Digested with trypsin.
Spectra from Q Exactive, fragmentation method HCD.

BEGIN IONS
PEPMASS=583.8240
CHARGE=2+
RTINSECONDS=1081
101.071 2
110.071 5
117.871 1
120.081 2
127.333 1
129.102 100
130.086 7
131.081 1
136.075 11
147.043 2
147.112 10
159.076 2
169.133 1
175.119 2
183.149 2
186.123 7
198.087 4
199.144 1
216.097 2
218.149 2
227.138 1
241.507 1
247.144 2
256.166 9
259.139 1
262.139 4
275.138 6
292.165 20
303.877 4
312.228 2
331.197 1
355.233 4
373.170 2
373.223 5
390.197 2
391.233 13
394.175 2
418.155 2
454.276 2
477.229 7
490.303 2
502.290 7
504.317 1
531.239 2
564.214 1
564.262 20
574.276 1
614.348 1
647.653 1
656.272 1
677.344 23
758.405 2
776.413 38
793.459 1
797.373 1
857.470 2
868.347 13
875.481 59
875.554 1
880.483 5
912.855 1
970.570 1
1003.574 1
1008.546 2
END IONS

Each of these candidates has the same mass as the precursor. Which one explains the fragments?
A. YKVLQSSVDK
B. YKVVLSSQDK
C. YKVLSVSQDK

Selected: B, YKVVLSSQDK. How many b and y ions match? 9 for A, 13 for B and 11 for C.

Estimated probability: 99%
Interpreted peaks:
ion	m/z
y1	147.112
y2	262.139
y3	390.197
y4	477.229
y5	564.262
y6	677.344
y7	776.413
y8	875.481
y9	1003.574
y9++	502.290
b2	292.165
b3	391.233
b4	490.303
y1-H2O	129.102
y1-NH3	130.086
y3-NH3	373.170
y7-H2O	758.405
y8-H2O	857.470
b2-NH3	275.138
b3-H2O	373.223
SQ-H2O internal	198.087
VV internal	199.144
SQ internal	216.097
VVL internal	312.228
SSQD internal	418.155
imm Q	101.071
imm Y	136.075